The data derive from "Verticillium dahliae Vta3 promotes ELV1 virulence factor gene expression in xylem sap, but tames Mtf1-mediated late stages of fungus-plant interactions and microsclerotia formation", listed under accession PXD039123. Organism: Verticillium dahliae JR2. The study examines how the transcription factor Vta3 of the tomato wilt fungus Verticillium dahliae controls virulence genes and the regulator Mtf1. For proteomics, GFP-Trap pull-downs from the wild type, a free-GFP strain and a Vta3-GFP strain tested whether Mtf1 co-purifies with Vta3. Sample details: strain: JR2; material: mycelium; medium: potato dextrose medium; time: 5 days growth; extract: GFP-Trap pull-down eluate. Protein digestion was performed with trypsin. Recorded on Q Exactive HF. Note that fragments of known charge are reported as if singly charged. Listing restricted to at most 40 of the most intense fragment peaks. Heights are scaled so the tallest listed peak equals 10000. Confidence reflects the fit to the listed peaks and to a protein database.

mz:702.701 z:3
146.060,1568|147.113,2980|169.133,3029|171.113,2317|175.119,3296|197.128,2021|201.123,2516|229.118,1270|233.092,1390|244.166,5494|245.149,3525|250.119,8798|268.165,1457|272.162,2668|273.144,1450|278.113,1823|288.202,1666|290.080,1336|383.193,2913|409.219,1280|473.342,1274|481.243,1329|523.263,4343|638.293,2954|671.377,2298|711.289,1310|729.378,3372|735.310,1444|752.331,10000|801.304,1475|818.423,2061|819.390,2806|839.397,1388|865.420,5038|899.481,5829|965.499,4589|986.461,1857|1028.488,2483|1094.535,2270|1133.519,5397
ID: AVTKDGVIDIEFDDDKVVK
Conf.: almost certain, 99%
Modifications: none | Elemental formula: C93H152N22O33 | Theoretical neutral mass: 2105.0892 Da | Intensity explained: 27% | Bond coverage: 9 of 18 | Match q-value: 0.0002 | Neutral mass: 2105.081 Da | Residues whose order the peaks leave open: A1-V2, K4-V7, I8-D9, K16-V18
Ion assignments:
147.113: y1
171.113: b2
244.166: a3
272.162: b3
473.342: y4
671.377: b7
818.423: y7
899.481: b9
965.499: y8
1094.535: y9